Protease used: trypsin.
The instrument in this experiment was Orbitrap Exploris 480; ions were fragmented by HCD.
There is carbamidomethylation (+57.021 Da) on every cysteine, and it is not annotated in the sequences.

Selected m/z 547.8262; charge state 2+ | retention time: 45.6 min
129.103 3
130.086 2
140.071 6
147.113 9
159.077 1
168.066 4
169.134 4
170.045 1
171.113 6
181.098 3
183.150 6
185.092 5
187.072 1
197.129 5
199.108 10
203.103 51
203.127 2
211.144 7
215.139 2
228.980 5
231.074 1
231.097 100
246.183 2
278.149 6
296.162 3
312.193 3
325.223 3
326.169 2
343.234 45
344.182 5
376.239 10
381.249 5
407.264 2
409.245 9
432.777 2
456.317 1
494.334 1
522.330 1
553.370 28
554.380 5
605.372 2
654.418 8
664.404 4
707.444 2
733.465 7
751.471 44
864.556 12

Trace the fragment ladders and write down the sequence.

From precursor m/z 547.8262 and charge 2+, the neutral mass comes to 1093.638 Da.

The y ladder begins at 19.018 (water plus a proton) and is read from the C-terminus:
y1 147.113: +128.095 = K
y2 246.183: +99.070 = V
y3 343.234: +97.051 = P
y4 456.317: +113.083 = L/I
y5 553.370: +97.053 = P
y6 654.418: +101.048 = T
y7 751.471: +97.053 = P
y8 864.556: +113.085 = L/I
Beyond the last y ion, up to the whole peptide (MH+): 230.09 = a gap that could be E + T, or M + V

b series | from N-terminus | start H+ (1.007):
b2 231.097: +230.090 = a gap that could be E + T, or M + V
b3 344.182: +113.085 = L/I

Sequence with mass gaps: <gap 230.090>LPTPLPVK. L = Leu or Ile.

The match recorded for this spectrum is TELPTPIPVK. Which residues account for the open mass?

- TE: calculated 230.090, observed 230.090
Total: 1093.638 Da calculated, 1093.638 Da from the precursor.

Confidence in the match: 99%
Ion assignments: [(147.11, "y1"), (246.18, "y2"), (343.23, "y3"), (456.32, "y4"), (553.37, "y5"), (654.42, "y6"), (751.47, "y7"), (376.24, "y7^2"), (864.56, "y8"), (432.78, "y8^2"), (231.10, "b2"), (344.18, "b3"), (129.10, "y1-H2O"), (130.09, "y1-NH3"), (325.22, "y3-H2O"), (733.47, "y7-H2O"), (326.17, "b3-H2O"), (203.10, "a2"), (169.13, "internal PV-CO"), (171.11, "internal PT-CO"), (181.10, "internal PT-H2O"), (183.15, "internal LP-CO"), (197.13, "internal PV"), (199.11, "internal PT"), (211.14, "internal LP"), (278.15, "internal PTP-H2O"), (296.16, "internal PTP"), (312.19, "internal LPT"), (407.26, "internal PIPV"), (409.25, "internal LPTP")]